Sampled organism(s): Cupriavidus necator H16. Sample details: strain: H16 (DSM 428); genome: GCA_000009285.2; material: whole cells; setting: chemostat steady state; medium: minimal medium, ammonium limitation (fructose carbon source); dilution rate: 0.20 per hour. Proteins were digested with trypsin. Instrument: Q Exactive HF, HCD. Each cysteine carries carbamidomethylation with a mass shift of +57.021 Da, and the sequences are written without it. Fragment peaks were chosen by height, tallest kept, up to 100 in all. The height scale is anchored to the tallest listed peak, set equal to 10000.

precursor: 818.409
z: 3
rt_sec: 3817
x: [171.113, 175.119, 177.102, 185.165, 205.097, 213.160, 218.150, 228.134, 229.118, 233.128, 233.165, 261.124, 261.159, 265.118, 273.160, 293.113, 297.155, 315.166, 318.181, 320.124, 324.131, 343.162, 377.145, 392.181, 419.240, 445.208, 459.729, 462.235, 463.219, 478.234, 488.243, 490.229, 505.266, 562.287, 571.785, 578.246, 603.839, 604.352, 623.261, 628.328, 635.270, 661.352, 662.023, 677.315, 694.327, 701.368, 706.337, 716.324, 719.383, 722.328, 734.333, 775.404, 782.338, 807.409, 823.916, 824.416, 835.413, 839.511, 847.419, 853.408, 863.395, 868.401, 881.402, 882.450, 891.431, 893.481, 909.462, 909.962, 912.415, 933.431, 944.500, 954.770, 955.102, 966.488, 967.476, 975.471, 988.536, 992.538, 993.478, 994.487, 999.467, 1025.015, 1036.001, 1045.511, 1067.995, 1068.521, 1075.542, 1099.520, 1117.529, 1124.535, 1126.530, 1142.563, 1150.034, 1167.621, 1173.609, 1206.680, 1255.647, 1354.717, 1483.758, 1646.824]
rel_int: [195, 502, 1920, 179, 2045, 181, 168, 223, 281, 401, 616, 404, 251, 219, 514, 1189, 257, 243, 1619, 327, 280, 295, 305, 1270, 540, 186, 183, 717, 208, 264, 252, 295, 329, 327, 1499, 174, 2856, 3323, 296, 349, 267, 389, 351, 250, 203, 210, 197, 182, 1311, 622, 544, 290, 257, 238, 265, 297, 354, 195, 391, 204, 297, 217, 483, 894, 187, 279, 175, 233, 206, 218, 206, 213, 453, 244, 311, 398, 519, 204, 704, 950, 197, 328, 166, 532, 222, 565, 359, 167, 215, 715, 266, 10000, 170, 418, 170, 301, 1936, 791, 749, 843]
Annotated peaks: 175.119 is y(1) +R | 419.240 is y(3) +PF | 604.352 is y(5) +GK | 719.383 is y(6) +N[Deamidated] | 882.450 is y(7) +Y | 1045.511 is y(8) +Y | 1142.563 is y(9) +P | 571.785 is y(9)²⁺ | 1255.647 is y(10) +I | 628.328 is y(10)²⁺ | 1354.717 is y(11) +V | 1483.758 is y(12) +E | 1646.824 is y(13) +Y | 823.916 is y(13)²⁺ | 966.488 is y(16)²⁺ +DGI | 1068.521 is y(18)²⁺ +FG | 205.097 is b(2) +GF | 318.181 is b(3) +I | 694.327 is b(7) | 807.409 is b(8) +I | 1099.520 is b(10) +YE | 177.102 is a(2) | 171.113 is GI internal | 185.165 is VI-CO internal | 213.160 is VI internal | 229.118 is EV internal | 233.128 is PY-CO internal | 233.165 is FI-CO internal | 261.124 is PY internal | 261.159 is FI internal | 265.118 is YE-CO internal | 293.113 is YE internal | 320.124 is FGD internal | 343.162 is GDGI internal | 377.145 is FGDG internal | 392.181 is YEV internal | 463.219 is GIYE internal | 505.266 is IYEV internal | 824.416 is y(13)²⁺ isotope
Peptide: GFIFGDGIYEVIPYYN[Deamidated]GKPFR - almost certain, 99%
Modified residues: deamidation on N16
Formula: C120H165N25O31
Calculated mass: 2452.2103 Da
Bonds covered: 15 of 20
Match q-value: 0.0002
Protein match: Aminotransferase class IV (Putative D-alanine transaminase) (dat, Q0K8R2)
Protein positions: 26-46
Organism: Cupriavidus necator
Observed mass: 2452.205 Da